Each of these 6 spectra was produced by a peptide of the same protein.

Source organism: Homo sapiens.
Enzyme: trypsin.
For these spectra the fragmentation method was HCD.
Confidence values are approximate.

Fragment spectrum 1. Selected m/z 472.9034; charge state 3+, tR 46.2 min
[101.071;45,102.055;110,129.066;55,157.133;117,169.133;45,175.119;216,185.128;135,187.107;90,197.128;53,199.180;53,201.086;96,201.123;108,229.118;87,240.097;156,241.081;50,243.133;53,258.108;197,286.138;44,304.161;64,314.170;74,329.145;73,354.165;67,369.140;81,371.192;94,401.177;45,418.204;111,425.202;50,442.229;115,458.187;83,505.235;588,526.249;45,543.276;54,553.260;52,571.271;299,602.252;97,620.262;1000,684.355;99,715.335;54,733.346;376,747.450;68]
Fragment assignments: y1 = 175.12 | y2 = 304.16 | y3 = 418.20 | y4 = 505.24 | y5 = 620.26 | y6 = 733.35 | b2 = 185.13 | b3 = 314.17 | b4 = 442.23 | b5 = 571.27 | b6 = 684.36 | y3-NH3 = 401.18 | y5-H2O = 602.25 | y6-H2O = 715.34 | b4-NH3 = 425.20 | b5-H2O = 553.26 | a2 = 157.13 | a5 = 543.28 | AE internal = 201.09 | LD-CO internal = 201.12 | LD internal = 229.12 | EQ-H2O internal = 240.10 | EL internal = 243.13 | EQ internal = 258.11 | AEQ internal = 329.15 | QEL internal = 371.19 | AEQE internal = 458.19 | imm. Q = 101.07 | imm. E = 102.06
Candidate sequences:
- LAEQELLDSNER (99%)

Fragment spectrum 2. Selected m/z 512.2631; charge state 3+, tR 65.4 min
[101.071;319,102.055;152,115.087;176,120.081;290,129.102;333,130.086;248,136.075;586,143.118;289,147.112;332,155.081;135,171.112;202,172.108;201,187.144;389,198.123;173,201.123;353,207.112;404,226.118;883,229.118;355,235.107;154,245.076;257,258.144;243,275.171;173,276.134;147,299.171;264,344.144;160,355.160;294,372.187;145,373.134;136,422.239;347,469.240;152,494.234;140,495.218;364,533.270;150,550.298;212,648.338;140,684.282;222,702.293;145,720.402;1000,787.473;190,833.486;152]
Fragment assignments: y1 = 147.11 | y2 = 275.17 | y3 = 422.24 | y4 = 550.30 | y6 = 720.40 | y7 = 833.49 | b2 = 229.12 | b3 = 344.14 | b6 = 702.29 | y1-H2O = 129.10 | y1-NH3 = 130.09 | y2-NH3 = 258.14 | y4-NH3 = 533.27 | b6-H2O = 684.28 | a2 = 201.12 | GLQ internal = 299.17 | DEQ internal = 373.13 | imm. Q = 101.07 | imm. E = 102.06 | imm. F = 120.08
Candidate sequences:
- VEDEQTLGLQFQK (99%)

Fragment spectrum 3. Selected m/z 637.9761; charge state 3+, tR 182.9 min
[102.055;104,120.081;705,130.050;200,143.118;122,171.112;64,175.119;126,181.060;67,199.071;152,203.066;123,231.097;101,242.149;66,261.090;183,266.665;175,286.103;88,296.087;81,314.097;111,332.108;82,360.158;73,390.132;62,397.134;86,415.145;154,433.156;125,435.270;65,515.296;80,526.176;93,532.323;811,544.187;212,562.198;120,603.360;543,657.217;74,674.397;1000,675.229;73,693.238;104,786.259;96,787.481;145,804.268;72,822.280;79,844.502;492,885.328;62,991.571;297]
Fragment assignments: y1 = 175.12 | y3 = 435.27 | y4 = 532.32 | y4++ = 266.67 | y5 = 603.36 | y6 = 674.40 | y7 = 787.48 | y8 = 844.50 | y9 = 991.57 | b1 = 130.05 | b3 = 332.11 | b4 = 433.16 | b5 = 562.20 | b6 = 693.24 | b7 = 822.28 | y4-NH3 = 515.30 | b2-H2O = 199.07 | b3-H2O = 314.10 | b4-H2O = 415.15 | b5-H2O = 544.19 | b6-H2O = 675.23 | b7-H2O = 804.27 | a1 = 102.06 | GI-CO internal = 143.12 | GI internal = 171.11 | SD internal = 203.07 | TE internal = 231.10 | GIA internal = 242.15 | EM internal = 261.09 | MEV internal = 360.16 | EME internal = 390.13 | imm. F = 120.08
Candidate sequences:
- (ac)-SSDTEMEVFGIAAPFLR (99%)

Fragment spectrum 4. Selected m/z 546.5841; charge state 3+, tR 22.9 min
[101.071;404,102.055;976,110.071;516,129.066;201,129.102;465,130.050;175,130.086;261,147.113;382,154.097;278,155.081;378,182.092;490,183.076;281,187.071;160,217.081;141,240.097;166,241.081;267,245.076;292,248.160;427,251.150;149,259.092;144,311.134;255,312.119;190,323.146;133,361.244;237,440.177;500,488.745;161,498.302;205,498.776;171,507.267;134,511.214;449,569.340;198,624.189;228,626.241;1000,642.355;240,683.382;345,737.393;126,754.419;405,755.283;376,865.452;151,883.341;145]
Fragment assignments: y1 = 147.11 | y2 = 248.16 | y3 = 361.24 | y4 = 498.30 | y5 = 569.34 | y6 = 683.38 | y7 = 754.42 | b2 = 183.08 | b3 = 312.12 | y1-H2O = 129.10 | y1-NH3 = 130.09 | y7-NH3 = 737.39 | y8-NH3 = 865.45 | a2 = 155.08 | NAH internal = 323.15 | imm. Q = 101.07 | imm. E = 102.06 | imm. H = 110.07
Candidate sequences:
- (pyro)-QAEEADEQANAHLTK (99%)

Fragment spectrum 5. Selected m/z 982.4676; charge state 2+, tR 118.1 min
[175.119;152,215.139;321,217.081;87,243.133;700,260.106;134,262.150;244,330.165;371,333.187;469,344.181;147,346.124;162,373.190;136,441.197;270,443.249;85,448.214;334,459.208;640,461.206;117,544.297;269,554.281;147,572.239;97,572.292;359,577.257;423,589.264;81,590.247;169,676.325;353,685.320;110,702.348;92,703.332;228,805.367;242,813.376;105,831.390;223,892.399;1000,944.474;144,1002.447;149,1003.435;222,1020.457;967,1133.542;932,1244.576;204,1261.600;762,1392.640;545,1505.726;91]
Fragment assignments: y1 = 175.12 | y2 = 262.15 | y3 = 333.19 | y4 = 448.21 | y5 = 577.26 | y6 = 676.33 | y7 = 805.37 | y8 = 892.40 | y9 = 1020.46 | y10 = 1133.54 | y11 = 1261.60 | y12 = 1392.64 | y13 = 1505.73 | b2 = 243.13 | b3 = 344.18 | b4 = 459.21 | b5 = 572.29 | b6 = 703.33 | b7 = 831.39 | b8 = 944.47 | y9-H2O = 1002.45 | y9-NH3 = 1003.44 | y11-NH3 = 1244.58 | b4-H2O = 441.20 | b5-H2O = 554.28 | b6-H2O = 685.32 | b7-H2O = 813.38 | a2 = 215.14 | a5 = 544.30 | TD internal = 217.08 | MQ internal = 260.11 | TDL internal = 330.17 | ETD internal = 346.12 | LMQ internal = 373.19 | TDLM internal = 461.21
Candidate sequences:
- LETDLMQLQSEVEDASR (99%)

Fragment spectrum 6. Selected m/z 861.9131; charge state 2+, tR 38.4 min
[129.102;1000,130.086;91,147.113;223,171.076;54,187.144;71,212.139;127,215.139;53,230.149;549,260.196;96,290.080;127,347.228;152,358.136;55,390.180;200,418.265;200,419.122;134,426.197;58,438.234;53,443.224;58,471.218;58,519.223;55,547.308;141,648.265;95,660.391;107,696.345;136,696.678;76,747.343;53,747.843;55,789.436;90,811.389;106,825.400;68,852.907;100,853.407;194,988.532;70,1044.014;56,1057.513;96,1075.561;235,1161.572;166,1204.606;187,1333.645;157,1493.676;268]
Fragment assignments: y1 = 147.11 | y2 = 260.20 | y3 = 347.23 | y4 = 418.27 | y5 = 547.31 | y6 = 660.39 | y7 = 789.44 | y9 = 988.53 | y10 = 1075.56 | y11 = 1204.61 | y12 = 1333.65 | y13 = 1493.68 | y13++ = 747.34 | y14++ = 811.39 | b2 = 230.15 | b3 = 390.18 | b4 = 519.22 | b5 = 648.27 | y1-H2O = 129.10 | y1-NH3 = 130.09 | b2-H2O = 212.14 | precursor-H2O++ = 852.91 | precursor-NH3++ = 853.41 | C(cam)E internal = 290.08 | C(cam)EE internal = 419.12 | y13++ isotope = 747.84
Candidate sequences:
- TKC(cam)EESQAELEASLK (99%)

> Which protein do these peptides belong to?
Myosin-3 (MYH3, P11055).